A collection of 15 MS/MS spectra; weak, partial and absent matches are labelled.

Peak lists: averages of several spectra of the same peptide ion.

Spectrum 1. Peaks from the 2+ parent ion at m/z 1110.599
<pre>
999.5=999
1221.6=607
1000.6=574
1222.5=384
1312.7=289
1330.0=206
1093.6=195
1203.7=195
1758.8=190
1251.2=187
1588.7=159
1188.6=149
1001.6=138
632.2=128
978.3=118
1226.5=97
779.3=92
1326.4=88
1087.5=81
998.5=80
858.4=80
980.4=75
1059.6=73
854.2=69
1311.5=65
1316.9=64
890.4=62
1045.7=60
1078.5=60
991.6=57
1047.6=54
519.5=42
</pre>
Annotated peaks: 999.5 is y10+, 1312.7 is y13+, 1758.8 is y17+, 779.3 is b7+, 1221.6 is b11+, 980.4 is b19++, 890.4 is b8-H2O+, 978.3 is b9-NH3+, 632.2 is y6+ or b6+, 1588.7 is y15+ or b15+, 1000.6 is y10+ 13C, 1222.5 is b11+ 13C
Proposed sequence: AKFDGIFESLLPVNGLLSGDK (90%)
Chemical formula: C102H162N24O31
Monoisotopic mass: 2219.1838 Da
Residues whose order the peaks leave open: A1-D4, G5-F7, S9-L11, P12-G19, D20-K21

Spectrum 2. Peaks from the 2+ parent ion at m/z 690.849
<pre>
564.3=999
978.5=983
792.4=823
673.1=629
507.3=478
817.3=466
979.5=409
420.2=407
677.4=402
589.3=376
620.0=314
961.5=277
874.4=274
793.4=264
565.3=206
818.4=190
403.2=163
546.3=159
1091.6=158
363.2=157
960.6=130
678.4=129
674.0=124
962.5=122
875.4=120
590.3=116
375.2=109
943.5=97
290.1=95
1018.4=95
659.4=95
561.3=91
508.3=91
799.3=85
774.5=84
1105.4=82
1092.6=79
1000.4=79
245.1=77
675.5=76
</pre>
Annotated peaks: 363.2 is y3+, 420.2 is y4+, 507.3 is y5+, 564.3 is y6+, 677.4 is y7+, 792.4 is y8+, 978.5 is y9+, 1091.6 is y10+, 620.0 is y11++, 290.1 is b3+, 403.2 is b4+, 589.3 is b5+, 817.3 is b7+, 874.4 is b8+, 961.5 is b9+, 1018.4 is b10+, 1105.4 is b11+, 659.4 is y7-H2O+, 943.5 is b9-H2O+, 1000.4 is b10-H2O+, 375.2 is a4+, 561.3 is a5+, 546.3 is y6-H2O+ or y10++, 508.3 is y5+ 13C, 565.3 is y6+ 13C, 590.3 is b5+ 13C, 678.4 is y7+ 13C, 793.4 is y8+ 13C, 818.4 is b7+ 13C, 875.4 is b8+ 13C, 962.5 is b9+ 13C, 979.5 is y9+ 13C, 1092.6 is y10+ 13C
Proposed sequence: AAFLWDLGSGSTR (99%)
Chemical formula: C62H93N17O19
Monoisotopic mass: 1379.6834 Da
Residues whose order the peaks leave open: T12-R13

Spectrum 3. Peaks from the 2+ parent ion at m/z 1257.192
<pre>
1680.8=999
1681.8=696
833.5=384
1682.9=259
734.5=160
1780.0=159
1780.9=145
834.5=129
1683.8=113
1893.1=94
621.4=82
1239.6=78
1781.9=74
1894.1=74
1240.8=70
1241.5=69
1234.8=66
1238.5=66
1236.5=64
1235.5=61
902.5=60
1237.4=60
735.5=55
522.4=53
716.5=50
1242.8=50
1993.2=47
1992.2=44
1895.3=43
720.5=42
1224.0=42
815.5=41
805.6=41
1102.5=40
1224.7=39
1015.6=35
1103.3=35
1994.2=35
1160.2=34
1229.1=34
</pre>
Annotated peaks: 902.5 is y7+, 1015.6 is y8+, 1680.8 is y14+, 1780.0 is y15+, 1893.1 is y16+, 1992.2 is y17+, 1160.2 is y20++, 522.4 is b5+, 621.4 is b6+, 734.5 is b7+, 833.5 is b8+, 1224.7 is y10-NH3+, 815.5 is b8-H2O+, 805.6 is a8+, 735.5 is b7+ 13C, 834.5 is b8+ 13C, 1681.8 is y14+ 13C, 1780.9 is y15+ 13C, 1894.1 is y16+ 13C, 1993.2 is y17+ 13C
Proposed sequence: GHDIVVLVPEVNLLLGESKYYR (99%)
Chemical formula: C116H185N29O33
Monoisotopic mass: 2512.3690 Da
Protein: UDP-glucuronosyltransferase 1A6 (Ugt1a6, P08430)
Organism: Rattus norvegicus
Residues whose order the peaks leave open: G1-H2, D3-V5, P9-L14, G16-R22

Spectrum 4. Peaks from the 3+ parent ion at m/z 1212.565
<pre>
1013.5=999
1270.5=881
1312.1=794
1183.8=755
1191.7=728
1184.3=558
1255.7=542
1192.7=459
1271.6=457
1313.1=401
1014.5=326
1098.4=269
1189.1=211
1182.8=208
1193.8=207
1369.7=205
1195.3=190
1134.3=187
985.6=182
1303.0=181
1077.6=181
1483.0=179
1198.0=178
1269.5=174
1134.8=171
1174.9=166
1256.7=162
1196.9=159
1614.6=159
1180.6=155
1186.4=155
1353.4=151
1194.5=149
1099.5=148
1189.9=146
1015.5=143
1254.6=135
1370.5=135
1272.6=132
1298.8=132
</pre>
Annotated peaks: 1013.5 is y8+, 1254.6 is y10+, 1369.7 is y11+, 1183.8 is y20++, 1269.5 is y22++, 985.6 is b8+, 1098.4 is b9+, 1270.5 is b11+, 1614.6 is b15+, 1077.6 is b19++, 1134.3 is b20++, 1191.7 is b21++, 1255.7 is b22++, 1312.1 is b23++, 1014.5 is y8+ 13C, 1099.5 is b9+ 13C, 1271.6 is b11+ 13C, 1370.5 is y11+ 13C
Proposed sequence: C[+39.9949]REEVQSILGDGTSVTWDHLDQIPYTTMC[+57.0215]IK (90%)
Monoisotopic mass: 3634.6742 Da
Protein: Cytochrome P450 4A14 (Cyp4a14, P20817)
Organism: Rattus norvegicus
Residues whose order the peaks leave open: C1-I8, G10-D11, G12-V15, T16-H19, P24-K31

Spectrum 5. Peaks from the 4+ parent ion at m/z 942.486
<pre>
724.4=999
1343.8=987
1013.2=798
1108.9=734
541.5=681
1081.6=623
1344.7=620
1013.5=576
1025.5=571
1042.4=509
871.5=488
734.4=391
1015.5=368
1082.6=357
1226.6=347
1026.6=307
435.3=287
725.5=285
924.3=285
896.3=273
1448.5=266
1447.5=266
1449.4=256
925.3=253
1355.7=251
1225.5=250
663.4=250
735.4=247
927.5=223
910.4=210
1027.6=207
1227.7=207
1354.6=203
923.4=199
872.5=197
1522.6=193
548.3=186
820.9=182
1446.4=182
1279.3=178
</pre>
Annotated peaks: 724.4 is y6+, 871.5 is y7+, 1081.6 is y9+, 541.5 is y9++, 1013.2 is y26+++, 1108.9 is y29+++, 1279.3 is b23++, 1343.8 is b24++, 1448.5 is b26++, 1522.6 is b27++, 725.5 is y6+ 13C, 872.5 is y7+ 13C, 1082.6 is y9+ 13C
Proposed sequence: DQTVSLSPSLFNPEDFKPLDPTQEPIFPPELLR (60%)

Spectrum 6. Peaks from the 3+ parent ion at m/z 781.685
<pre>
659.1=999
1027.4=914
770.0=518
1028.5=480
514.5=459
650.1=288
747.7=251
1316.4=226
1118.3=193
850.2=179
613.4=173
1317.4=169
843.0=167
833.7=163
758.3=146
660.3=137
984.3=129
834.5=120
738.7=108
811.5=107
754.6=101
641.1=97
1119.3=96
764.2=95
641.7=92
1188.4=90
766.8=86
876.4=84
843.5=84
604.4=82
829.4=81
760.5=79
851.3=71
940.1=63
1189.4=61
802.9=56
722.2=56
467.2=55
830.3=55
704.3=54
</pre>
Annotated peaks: 659.1 is y6+, 758.3 is y7+, 829.4 is y8+, 1027.4 is y10+, 514.5 is y10++, 613.4 is y12++, 747.7 is y15++, 811.5 is y16++, 876.4 is y17++, 984.3 is y19++, 722.2 is b7+, 850.2 is b8+, 1118.3 is b11+, 1316.4 is b13+, 843.0 is b17++, 641.1 is y6-H2O+, 604.4 is y12-H2O++, 833.7 is b17-H2O++, 738.7 is y15-NH3++ or y15-H2O++, 830.3 is y8+ 13C, 851.3 is b8+ 13C, 1028.5 is y10+ 13C, 1119.3 is b11+ 13C, 1317.4 is b13+ 13C
Proposed sequence: GGDM[+15.9949]SEEKPGNPTPTAVPDGENK (90%)
Chemical formula: C95H151N27O40S
Monoisotopic mass: 2342.0332 Da
Protein: Thioredoxin-related transmembrane protein 2 (Tmx2, Q5XIK2)
Organism: Rattus norvegicus
Residues whose order the peaks leave open: G1-M4, S5-E6, P9-N11, P12-T13, P14-T15, P18-K23

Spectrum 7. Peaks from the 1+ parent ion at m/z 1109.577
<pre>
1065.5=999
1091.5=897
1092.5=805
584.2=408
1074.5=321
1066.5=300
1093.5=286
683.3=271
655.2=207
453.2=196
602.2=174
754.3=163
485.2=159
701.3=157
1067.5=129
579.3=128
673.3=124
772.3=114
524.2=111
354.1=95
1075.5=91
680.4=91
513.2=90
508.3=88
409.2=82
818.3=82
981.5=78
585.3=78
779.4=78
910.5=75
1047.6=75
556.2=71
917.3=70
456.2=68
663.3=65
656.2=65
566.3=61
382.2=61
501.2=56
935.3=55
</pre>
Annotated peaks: 409.2 is y3+, 508.3 is y4+, 579.3 is y5+, 680.4 is y6+, 779.4 is y7+, 910.5 is y8+, 981.5 is y9+, 602.2 is b7+, 701.3 is b8+, 772.3 is b9+, 513.2 is b6-H2O+, 584.2 is b7-H2O+, 683.3 is b8-H2O+, 754.3 is b9-H2O+, 673.3 is a8+, 1091.5 is p-H2O+, 585.3 is b7-H2O+ 13C
Proposed sequence: GAAMVTAVAYR (99%)
Chemical formula: C48H80N14O14S
Monoisotopic mass: 1108.5699 Da
Residues whose order the peaks leave open: G1-A2, Y10-R11

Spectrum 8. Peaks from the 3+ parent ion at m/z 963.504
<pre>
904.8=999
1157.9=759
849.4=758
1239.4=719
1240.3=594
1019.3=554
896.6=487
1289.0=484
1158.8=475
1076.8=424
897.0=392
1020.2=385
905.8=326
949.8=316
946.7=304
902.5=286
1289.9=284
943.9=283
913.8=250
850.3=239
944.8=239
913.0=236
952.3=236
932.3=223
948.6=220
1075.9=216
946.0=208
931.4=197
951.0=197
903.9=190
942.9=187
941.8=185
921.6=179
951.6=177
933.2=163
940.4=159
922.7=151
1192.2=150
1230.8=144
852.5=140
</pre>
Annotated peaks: 849.4 is y16++, 913.0 is y17++, 1019.3 is y19++, 1157.9 is y21++, 1239.4 is y22++, 1289.0 is y23++, 852.5 is b7+, 931.4 is b8-H2O+
Proposed sequence: AIQVYYNPDQPPKPGMIEGATQKSKK (90%)
Chemical formula: C129H206N34O39S
Monoisotopic mass: 2887.4902 Da
Protein: Fibrinogen gamma chain (Fgg, P02680)
Organism: Rattus norvegicus
Residues whose order the peaks leave open: A1-Q3, Y6-N7, P8-D9, P11-K26

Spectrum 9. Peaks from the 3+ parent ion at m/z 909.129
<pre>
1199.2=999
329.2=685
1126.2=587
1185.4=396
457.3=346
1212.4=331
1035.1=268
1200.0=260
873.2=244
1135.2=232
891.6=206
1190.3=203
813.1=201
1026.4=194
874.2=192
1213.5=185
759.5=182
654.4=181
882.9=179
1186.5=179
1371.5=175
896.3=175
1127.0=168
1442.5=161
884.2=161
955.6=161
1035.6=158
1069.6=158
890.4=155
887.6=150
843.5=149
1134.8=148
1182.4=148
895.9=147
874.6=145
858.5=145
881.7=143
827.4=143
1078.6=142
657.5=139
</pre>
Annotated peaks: 457.3 is y4+, 657.5 is y6+, 843.5 is y8+, 654.4 is b7+, 1185.4 is b12+, 1035.1 is b21++, 1078.6 is b22++, 1135.2 is b23++, 1126.2 is b23-H2O++, 329.2 is y3+ or b4+, 1069.6 is b22-H2O++ or b11-NH3+, 1190.3 is b24-H2O++ or y23-H2O++, 1199.2 is y23++ or b24++, 1186.5 is b12+ 13C
Proposed sequence: GGVDVIINC[+57.0215]TGVWAGALQADASLQPGR (90%)
Chemical formula: C117H189N35O38S
Monoisotopic mass: 2724.3653 Da
Protein: D-amino-acid oxidase (Dao, O35078)
Organism: Rattus norvegicus
Residues whose order the peaks leave open: G1-I7, N8-V12, W13-A19, D20-A21, Q24-R27

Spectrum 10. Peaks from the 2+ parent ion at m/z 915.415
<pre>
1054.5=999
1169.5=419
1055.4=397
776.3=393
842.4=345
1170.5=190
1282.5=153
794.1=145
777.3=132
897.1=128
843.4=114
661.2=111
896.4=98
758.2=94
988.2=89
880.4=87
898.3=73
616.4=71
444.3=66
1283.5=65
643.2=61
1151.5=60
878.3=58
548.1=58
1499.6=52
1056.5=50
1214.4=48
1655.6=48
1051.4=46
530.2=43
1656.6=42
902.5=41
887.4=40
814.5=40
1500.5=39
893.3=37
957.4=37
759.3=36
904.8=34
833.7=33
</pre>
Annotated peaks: 444.3 is y4+, 616.4 is y6+, 842.4 is y8+, 957.4 is y9+, 1054.5 is y10+, 1169.5 is y11+, 1282.5 is y12+, 814.5 is y15++, 548.1 is b5+, 661.2 is b6+, 776.3 is b7+, 988.2 is b9+, 1214.4 is b11+, 1499.6 is b14+, 1655.6 is b16+, 1151.5 is y11-H2O+, 530.2 is b5-H2O+, 643.2 is b6-H2O+, 758.2 is b7-H2O+, 777.3 is b7+ 13C, 843.4 is y8+ 13C, 1055.4 is y10+ 13C, 1170.5 is y11+ 13C, 1283.5 is y12+ 13C, 1500.5 is b14+ 13C, 1656.6 is b16+ 13C
Proposed sequence: AMESELDPDPEGDLGVR (99%)
Chemical formula: C75H120N20O31S
Monoisotopic mass: 1828.8149 Da
Protein: Single Ig IL-1-related receptor (Sigirr, Q4V892)
Organism: Rattus norvegicus
Residues whose order the peaks leave open: A1-M2, E3-E5, P10-E11, G12-D13, G15-V16

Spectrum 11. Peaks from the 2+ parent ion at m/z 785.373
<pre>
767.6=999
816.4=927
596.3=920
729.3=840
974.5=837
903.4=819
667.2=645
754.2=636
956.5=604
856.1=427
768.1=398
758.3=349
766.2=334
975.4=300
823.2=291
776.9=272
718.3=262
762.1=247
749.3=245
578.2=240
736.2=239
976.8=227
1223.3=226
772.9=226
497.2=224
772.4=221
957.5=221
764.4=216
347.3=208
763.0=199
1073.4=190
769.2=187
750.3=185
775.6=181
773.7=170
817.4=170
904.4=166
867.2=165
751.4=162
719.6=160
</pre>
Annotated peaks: 347.3 is y3+, 729.3 is y7+, 816.4 is y8+, 903.4 is y9+, 974.5 is y10+, 1073.4 is y11+, 497.2 is b5+, 596.3 is b6+, 667.2 is b7+, 754.2 is b8+, 1223.3 is b13+, 578.2 is b6-H2O+, 736.2 is b8-H2O+, 823.2 is b9-H2O+, 817.4 is y8+ 13C, 904.4 is y9+ 13C, 975.4 is y10+ 13C
Proposed sequence: E[-18.0106]AGEQVASSPADVAEK (90%)
Chemical formula: C65H104N18O27
Monoisotopic mass: 1568.7318 Da
Protein: 3-hydroxyisobutyrate dehydrogenase, mitochondrial (Hibadh, P29266)
Organism: Rattus norvegicus
Residues whose order the peaks leave open: E1-Q5, P10-V13, A14-K16

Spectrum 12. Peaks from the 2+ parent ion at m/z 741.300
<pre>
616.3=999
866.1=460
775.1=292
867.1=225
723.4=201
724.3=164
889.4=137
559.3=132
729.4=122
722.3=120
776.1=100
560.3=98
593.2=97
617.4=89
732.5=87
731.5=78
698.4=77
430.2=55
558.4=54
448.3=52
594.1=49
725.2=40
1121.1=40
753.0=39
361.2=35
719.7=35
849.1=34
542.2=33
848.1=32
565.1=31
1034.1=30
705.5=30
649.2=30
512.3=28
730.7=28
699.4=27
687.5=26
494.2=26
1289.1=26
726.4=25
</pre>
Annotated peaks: 361.2 is y2+, 448.3 is y3+, 616.3 is y5+, 729.4 is y6+, 889.4 is y7+, 593.2 is b5+, 753.0 is b6+, 866.1 is b7+, 849.1 is b7-NH3+, 565.1 is a5+, 732.5 is p-H2O++, 594.1 is b5+ 13C, 617.4 is y5+ 13C, 867.1 is b7+ 13C
Proposed sequence: C[+39.9949]DNGYC[+57.0215]IPASWR (99%)
Monoisotopic mass: 1480.5864 Da
Protein: Low-density lipoprotein receptor-related protein 2 (Lrp2, P98158)
Organism: Rattus norvegicus
Residues whose order the peaks leave open: C1-Y5, P8-A9, W11-R12

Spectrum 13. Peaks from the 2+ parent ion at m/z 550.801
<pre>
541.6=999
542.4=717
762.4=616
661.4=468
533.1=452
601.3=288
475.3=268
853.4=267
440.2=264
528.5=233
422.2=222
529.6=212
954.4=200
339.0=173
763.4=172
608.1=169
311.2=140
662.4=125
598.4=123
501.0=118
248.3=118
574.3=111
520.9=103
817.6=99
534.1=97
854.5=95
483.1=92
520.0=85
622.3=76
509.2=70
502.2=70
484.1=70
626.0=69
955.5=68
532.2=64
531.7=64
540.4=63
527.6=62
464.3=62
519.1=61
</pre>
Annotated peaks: 475.3 is y4+, 574.3 is y5+, 661.4 is y6+, 762.4 is y7+, 339.0 is b4+, 440.2 is b5+, 853.4 is b9+, 954.4 is b10+, 422.2 is b5-H2O+, 509.2 is b6-H2O+, 311.2 is a4+, 541.6 is p-H2O++, 662.4 is y6+ 13C, 763.4 is y7+ 13C, 854.5 is b9+ 13C, 955.5 is b10+ 13C
Proposed sequence: E[-18.0106]GAVTSVNLTK (99%)
Chemical formula: C47H81N13O17
Monoisotopic mass: 1099.5873 Da
Protein: Aminoacylase-1A (Acy1a, Q6AYS7)
Organism: Rattus norvegicus
Residues whose order the peaks leave open: E1-V4, N8-L9

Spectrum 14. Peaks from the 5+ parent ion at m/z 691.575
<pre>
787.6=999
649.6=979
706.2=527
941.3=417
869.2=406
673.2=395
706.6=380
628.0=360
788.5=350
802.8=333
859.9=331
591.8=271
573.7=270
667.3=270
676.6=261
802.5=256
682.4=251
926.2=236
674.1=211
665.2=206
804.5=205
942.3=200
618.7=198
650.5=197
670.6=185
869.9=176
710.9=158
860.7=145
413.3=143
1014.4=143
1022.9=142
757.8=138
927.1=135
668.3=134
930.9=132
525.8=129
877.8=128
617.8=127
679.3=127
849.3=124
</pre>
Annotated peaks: 591.8 is y10++, 787.6 is y13++, 869.2 is y14++, 926.2 is y15++, 617.8 is y15+++, 667.3 is b6+, 802.8 is b15++, 859.9 is b16++, 573.7 is b16+++, 941.3 is b17++, 628.0 is b17+++, 682.4 is b18+++ or b12++, 1022.9 is b18++ or b9+, 668.3 is b6+ 13C
Proposed sequence: AIQVVRARKQLVAGINYYLDVEMGRTTC[+57.0215]TK (90%)
Chemical formula: C150H253N45O44S2
Monoisotopic mass: 3452.8384 Da
Protein: Cystatin-C (Cst3, P14841)
Organism: Rattus norvegicus
Residues whose order the peaks leave open: A1-R6, A7-I15, Y18-D20, V21-K30

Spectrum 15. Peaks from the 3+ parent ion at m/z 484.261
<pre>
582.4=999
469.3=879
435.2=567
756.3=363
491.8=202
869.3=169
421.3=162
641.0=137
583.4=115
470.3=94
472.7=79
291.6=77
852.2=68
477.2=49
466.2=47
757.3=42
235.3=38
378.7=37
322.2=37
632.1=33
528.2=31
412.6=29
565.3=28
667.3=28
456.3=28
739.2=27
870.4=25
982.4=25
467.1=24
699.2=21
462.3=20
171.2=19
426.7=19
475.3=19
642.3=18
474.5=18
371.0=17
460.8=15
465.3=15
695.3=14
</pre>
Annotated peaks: 322.2 is y2+, 469.3 is y3+, 235.3 is y3++, 582.4 is y4+, 291.6 is y4++, 462.3 is y7++, 641.0 is y10++, 528.2 is b5+, 642.3 is b6+, 756.3 is b7+, 378.7 is b7++, 869.3 is b8+, 435.2 is b8++, 982.4 is b9+, 491.8 is b9++, 470.3 is y3+ 13C, 583.4 is y4+ 13C, 757.3 is b7+ 13C, 870.4 is b8+ 13C
Proposed sequence: AVEDLNNLIFFR (99%)
Chemical formula: C67H103N17O19
Monoisotopic mass: 1449.7616 Da
Protein: Cytochrome P450 4A2 (Cyp4a2, P20816)
Organism: Rattus norvegicus
Residues whose order the peaks leave open: A1-V2, E3-L5, F11-R12

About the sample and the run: Taxonomy: Rattus norvegicus. Frag. method: CID. Fragment tolerance: 0.5 m/z.